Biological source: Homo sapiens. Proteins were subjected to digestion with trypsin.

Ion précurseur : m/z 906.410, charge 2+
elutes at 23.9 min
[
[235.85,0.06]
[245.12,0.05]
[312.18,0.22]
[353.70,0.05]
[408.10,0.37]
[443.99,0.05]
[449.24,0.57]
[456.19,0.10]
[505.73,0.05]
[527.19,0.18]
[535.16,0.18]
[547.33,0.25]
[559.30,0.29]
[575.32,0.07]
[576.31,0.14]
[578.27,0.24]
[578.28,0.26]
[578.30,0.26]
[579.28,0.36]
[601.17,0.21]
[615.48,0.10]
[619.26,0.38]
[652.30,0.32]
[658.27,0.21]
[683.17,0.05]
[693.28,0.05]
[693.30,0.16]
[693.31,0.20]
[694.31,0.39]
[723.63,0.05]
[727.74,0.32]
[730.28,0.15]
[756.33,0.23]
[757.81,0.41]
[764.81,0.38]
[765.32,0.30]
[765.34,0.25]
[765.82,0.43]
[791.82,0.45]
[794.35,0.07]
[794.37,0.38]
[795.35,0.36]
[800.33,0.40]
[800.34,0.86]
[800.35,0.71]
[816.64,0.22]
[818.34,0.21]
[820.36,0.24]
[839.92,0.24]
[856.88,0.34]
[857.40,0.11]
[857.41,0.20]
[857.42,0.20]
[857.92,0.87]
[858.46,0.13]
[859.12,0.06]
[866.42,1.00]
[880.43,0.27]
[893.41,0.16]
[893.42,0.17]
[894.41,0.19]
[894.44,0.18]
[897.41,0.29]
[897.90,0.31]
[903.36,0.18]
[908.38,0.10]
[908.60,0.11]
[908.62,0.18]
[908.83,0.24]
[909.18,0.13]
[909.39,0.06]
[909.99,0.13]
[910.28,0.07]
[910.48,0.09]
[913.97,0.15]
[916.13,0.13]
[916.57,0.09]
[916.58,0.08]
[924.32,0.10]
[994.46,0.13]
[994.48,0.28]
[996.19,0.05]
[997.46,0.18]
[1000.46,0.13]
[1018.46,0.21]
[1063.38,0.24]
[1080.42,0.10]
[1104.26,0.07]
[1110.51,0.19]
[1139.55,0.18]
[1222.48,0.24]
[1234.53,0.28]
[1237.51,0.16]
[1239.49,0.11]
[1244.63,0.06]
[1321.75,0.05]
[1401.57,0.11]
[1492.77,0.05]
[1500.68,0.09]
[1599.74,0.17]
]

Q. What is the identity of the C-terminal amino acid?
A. Arginine, symbol R.

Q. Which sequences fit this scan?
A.
1) VLAQYY[+79.9663]TVTDEHHR (confident, 98%)

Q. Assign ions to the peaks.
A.
- 312.18: y2
- 449.24: y3
- 575.32: b5
- 578.28: y4
- 619.26: y9++
- 693.30: y5
- 764.81: y11++
- 791.82: y12-NH3++
- 794.35: y6
- 800.34: y12++
- 818.34: b6
- 856.88: y13++
- 857.42: parent-H3PO4++
- 893.42: y7
- 897.41: parent-H2O++
- 897.90: parent-NH3++
- 994.48: y8
- 1000.46: b8-H2O
- 1018.46: b8
- 1234.53: b10
- 1237.51: y9

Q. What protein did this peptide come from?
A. Cell growth-regulating nucleolar protein (LYAR, Q9NX58), residues 336 to 349.